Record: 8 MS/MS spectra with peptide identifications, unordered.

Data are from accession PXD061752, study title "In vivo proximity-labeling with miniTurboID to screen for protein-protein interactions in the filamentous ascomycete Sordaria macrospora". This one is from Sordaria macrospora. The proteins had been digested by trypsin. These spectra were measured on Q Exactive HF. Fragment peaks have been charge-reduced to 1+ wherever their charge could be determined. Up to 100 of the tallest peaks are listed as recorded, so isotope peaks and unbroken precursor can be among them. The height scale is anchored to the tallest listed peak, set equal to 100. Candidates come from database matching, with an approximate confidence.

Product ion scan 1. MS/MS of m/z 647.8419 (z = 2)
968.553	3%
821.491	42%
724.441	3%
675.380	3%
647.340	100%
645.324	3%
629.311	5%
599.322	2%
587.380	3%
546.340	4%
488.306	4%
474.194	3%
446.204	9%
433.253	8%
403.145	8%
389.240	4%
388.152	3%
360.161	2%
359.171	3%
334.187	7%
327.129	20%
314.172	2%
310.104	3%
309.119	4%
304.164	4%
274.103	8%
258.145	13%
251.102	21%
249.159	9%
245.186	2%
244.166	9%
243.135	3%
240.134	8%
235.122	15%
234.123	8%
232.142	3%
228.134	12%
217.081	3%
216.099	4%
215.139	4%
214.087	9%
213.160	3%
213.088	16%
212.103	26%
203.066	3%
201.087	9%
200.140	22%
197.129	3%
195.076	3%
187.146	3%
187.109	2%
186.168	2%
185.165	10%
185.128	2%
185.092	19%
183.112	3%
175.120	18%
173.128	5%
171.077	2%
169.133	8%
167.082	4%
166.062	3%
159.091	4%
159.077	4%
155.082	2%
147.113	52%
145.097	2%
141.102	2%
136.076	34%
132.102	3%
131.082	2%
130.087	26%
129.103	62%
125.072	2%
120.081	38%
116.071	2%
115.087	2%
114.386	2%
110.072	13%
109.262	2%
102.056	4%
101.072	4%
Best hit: DPNFPHVVLEK
Reliability: 99%
Error: -1.9 ppm
Source protein: OPT oligopeptide transporter (SMACR_03063, A0A8S8ZU29)
Residues the ladder does not order: D1-P2, L9-E10
Peak assignments:
  129.103 y1-H2O
  147.113 y1
  821.491 y7
  120.081 F immonium
  130.087 y1-NH3
  327.129 b3
  185.092 a2
  213.088 b2
  258.145 y2-H2O
  110.072 H immonium
  446.204 a4
  433.253 int PHVV
  334.187 int PHV
  389.240 y3
  309.119 b3-H2O
  488.306 y4
  102.056 E immonium
  546.340 int PHVVL
  675.380 int PHVVLE
  968.553 y8
  310.104 b3-NH3
  474.194 b4
  724.441 y6
  359.171 int PNF
  195.076 b2-H2O
  587.380 y5

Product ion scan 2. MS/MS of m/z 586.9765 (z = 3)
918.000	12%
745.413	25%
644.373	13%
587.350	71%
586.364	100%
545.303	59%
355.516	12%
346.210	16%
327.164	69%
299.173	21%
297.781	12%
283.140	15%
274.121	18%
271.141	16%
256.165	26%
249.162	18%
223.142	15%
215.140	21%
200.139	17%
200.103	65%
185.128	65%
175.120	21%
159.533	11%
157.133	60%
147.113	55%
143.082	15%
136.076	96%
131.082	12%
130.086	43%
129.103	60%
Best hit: IAAAQAAMSAQTVAQAGAK
Reliability: 90%
Error: -1.0 ppm
Source protein: Arf-GAP domain-containing protein (SMACR_04786, A0A8S9A0T4)
Residues the ladder does not order: I1-A2, A4-Q11, A14-Q15, A16-A18
Peak assignments:
  200.103 int AQ
  185.128 b2
  157.133 a2
  129.103 y1-H2O
  545.303 y6
  147.113 y1
  130.086 y1-NH3
  256.165 b3
  745.413 y8
  299.173 int VAQ
  274.121 int AAM
  200.139 y2-H2O
  271.141 int AAQ
  346.210 y4
  143.082 int AA
  644.373 y7

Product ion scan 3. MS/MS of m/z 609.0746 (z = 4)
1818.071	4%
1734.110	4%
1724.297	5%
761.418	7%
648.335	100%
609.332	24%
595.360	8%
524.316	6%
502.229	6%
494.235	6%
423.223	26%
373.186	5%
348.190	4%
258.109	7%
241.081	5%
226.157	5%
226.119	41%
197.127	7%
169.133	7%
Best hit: KPVAQAVDLHQVQEEIPQFEK
Reliability: 90%
Error: -0.3 ppm
Source protein: Major facilitator superfamily (MFS) profile domain-containing protein (SMACR_08038, A0A8S8ZRH2)
Residues the ladder does not order: K1-P2, V3-Q5, V7-E15, P17-Q18, F19-K21
Peak assignments:
  648.335 y5
  226.119 int PQ
  423.223 y3
  595.360 b6
  258.109 int QE
  197.127 int PV
  169.133 int PV-CO
  761.418 y6
  494.235 int DLHQ
  502.229 int PQFE
  524.316 b5
  373.186 int PQF
  226.157 b2

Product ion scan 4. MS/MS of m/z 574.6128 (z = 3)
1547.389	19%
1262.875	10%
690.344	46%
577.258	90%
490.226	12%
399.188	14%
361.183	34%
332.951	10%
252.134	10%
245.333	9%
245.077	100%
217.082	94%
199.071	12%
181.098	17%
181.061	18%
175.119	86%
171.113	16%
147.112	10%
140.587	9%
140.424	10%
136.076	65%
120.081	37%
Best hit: DEIPTAEYLISEADR
Reliability: 90%
Error: +0.6 ppm
Source protein: Biotin carboxylase (SMACR_09567, A0A8S8ZG96)
Residues the ladder does not order: D1-E2, I3-L9, A13-D14
Peak assignments:
  245.077 b2
  217.082 a2
  577.258 y5
  175.119 y1
  136.076 Y immonium
  690.344 y6
  361.183 y3
  181.098 y3^2
  399.188 int PTAE
  490.226 y4

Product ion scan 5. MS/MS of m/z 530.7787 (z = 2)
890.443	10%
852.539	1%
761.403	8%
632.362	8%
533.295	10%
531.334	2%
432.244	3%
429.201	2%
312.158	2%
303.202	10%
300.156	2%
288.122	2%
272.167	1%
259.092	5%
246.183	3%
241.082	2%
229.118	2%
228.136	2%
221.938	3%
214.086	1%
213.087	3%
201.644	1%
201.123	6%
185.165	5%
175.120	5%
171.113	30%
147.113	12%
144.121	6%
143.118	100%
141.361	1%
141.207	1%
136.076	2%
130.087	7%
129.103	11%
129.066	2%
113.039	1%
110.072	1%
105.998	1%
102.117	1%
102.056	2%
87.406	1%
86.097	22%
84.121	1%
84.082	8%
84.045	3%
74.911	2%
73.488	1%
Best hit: AVEEVTEGVK
Reliability: 99%
Error: -1.8 ppm
Source protein: Nuclear segregation protein (SMACR_01685, A0A8S9A1Y0)
Residues the ladder does not order: A1-V2
Peak assignments:
  143.118 a2
  171.113 b2
  147.113 y1
  129.103 y1-H2O
  303.202 y3
  890.443 y8
  533.295 y5
  632.362 y6
  84.082 K-NH3 immonium
  761.403 y7
  130.087 y1-NH3
  201.123 int VT
  144.121 a2+i
  259.092 int EE
  84.045 E-H2O immonium
  432.244 y4
  246.183 y2
  102.056 E immonium
  241.082 int EE-H2O
  229.118 int VE
  288.122 int TEG
  300.156 b3
  429.201 b4

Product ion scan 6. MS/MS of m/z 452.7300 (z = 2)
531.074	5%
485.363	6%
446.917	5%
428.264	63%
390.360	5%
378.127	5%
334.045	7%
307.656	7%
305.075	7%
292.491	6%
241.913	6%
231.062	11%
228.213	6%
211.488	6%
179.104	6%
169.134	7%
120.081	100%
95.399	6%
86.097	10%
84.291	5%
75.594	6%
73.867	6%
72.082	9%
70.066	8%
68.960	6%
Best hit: DDFVPVGR
Reliability: 90%
Error: +0.5 ppm
Source protein: Reverse transcriptase domain-containing protein (SMACR_06591, A0A8S8ZYK5)
Residues the ladder does not order: P5-R8
Peak assignments:
  120.081 F immonium
  428.264 y4
  231.062 b2
  72.082 V immonium
  70.066 P immonium
  378.127 b3

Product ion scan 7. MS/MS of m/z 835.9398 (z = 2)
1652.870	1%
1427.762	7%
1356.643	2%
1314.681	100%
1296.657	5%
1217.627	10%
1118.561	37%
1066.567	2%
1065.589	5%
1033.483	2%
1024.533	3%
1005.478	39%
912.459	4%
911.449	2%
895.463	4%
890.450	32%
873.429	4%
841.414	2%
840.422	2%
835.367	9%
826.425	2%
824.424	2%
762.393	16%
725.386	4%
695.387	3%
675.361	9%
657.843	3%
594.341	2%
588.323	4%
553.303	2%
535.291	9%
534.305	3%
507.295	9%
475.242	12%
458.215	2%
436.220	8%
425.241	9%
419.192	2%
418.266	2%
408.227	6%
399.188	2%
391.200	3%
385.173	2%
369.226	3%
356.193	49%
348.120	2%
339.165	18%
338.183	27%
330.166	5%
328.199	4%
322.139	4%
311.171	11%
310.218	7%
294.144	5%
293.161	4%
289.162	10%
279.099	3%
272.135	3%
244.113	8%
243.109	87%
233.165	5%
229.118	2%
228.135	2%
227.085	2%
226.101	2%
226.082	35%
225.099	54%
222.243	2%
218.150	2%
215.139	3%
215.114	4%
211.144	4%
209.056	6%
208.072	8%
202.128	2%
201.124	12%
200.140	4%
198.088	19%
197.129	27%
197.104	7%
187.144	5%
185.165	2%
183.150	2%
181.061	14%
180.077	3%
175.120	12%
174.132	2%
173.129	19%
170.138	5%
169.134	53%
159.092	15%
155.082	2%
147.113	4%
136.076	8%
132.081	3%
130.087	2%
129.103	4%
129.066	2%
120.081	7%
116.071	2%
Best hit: QNLPVIDQSSLWNR picked at isotope +1
Reliability: 90%
Residues the ladder does not order: Q1-N2
Peak assignments:
  1314.681 y11
  243.109 b2
  225.099 b2-H2O
  169.134 int PV-CO
  356.193 b3
  1005.478 y8
  1118.561 y9
  226.082 b2-NH3
  890.450 y7
  338.183 b3-H2O
  197.129 int PV
  173.129 int SL-CO
  339.165 b3-NH3
  762.393 y6
  159.092 W immonium
  475.242 y3
  175.120 y1
  201.124 int SL
  289.162 y2
  1217.627 y10
  675.361 y5
  425.241 int PVID
  535.291 b5-NH3
  436.220 b4-NH3
  244.113 b2+i
  1427.762 y12
  170.138 int PV-CO+i
  873.429 y7-NH3
  588.323 y4
  215.114 a2
  211.144 int LP
  328.199 a3
  200.140 int NL-CO
  657.843 y11^2
  534.305 b5-H2O
  272.135 y2-NH3
  226.101 b2-H2O+i
  174.132 int SL-CO+i
  183.150 int LP-CO
  229.118 int ID
  228.135 int NL
  202.128 int SL+i
  458.215 y3-NH3
  227.085 b2-NH3+i
  826.425 prec-H2O^2

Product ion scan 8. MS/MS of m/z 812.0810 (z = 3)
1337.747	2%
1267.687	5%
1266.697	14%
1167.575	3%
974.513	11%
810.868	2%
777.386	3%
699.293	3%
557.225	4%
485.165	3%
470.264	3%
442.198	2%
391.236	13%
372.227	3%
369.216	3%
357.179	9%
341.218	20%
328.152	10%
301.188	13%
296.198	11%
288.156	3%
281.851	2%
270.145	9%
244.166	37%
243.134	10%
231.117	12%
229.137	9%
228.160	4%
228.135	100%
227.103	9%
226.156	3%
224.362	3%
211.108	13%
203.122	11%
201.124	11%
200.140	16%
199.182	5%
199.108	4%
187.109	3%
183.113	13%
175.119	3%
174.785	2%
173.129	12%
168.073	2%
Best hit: LNIEPETNDAAPIDHSQVVFPK
Reliability: 90%
Error: +1.5 ppm
Source protein: ZZ-type domain-containing protein (SMACR_07844, A0A8S8ZQ93)
Residues the ladder does not order: L1-N2, P5-A10, P12-V19, P21-K22
Peak assignments:
  228.135 b2
  244.166 y2
  341.218 b3
  200.140 a2
  1266.697 y11
  391.236 y3
  211.108 b2-NH3
  328.152 int PET
  243.134 int IE
  357.179 int NIE
  229.137 b2+i
  227.103 int EP
  557.225 int PETND
  199.108 int EP-CO
  226.156 y2-H2O
  470.264 b4
  1337.747 y12
  442.198 int PETN